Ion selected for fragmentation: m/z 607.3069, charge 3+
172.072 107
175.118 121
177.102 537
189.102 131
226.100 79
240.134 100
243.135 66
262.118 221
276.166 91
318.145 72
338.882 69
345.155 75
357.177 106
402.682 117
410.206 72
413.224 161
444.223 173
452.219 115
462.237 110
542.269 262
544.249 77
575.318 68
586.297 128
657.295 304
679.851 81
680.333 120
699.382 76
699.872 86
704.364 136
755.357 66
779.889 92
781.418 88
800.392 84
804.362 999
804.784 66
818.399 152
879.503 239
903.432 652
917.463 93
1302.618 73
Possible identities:
1. (+57.02)-FGTVLENVVFDEHTR [75%]
2. another sequence or form [25%]
Neutral mass: 1818.899 Da
Fragment annotation:
172.072 107 n/a
175.118 121 y1
177.102 537 a1
189.102 131 n/a
226.100 79 n/a
240.134 100 n/a
243.135 66 internal LE
262.118 221 b2
276.166 91 y2
318.145 72 n/a
338.882 69 n/a
345.155 75 b3-H2O
357.177 106 internal LEN
402.682 117 y6^2
410.206 72 n/a
413.224 161 y3
444.223 173 b4-H2O
452.219 115 y7^2
462.237 110 b4
542.269 262 y4
544.249 77 n/a
575.318 68 b5
586.297 128 n/a
657.295 304 y5
679.851 81 n/a
680.333 120 n/a
699.382 76 n/a
699.872 86 n/a
704.364 136 b6
755.357 66 n/a
779.889 92 y13^2
781.418 88 n/a
800.392 84 b7-H2O
804.362 999 y6
804.784 66 n/a
818.399 152 b7
879.503 239 n/a
903.432 652 y7
917.463 93 b8
1302.618 73 n/a

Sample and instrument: The sample comes from Arabidopsis thaliana. The proteins had been digested by trypsin.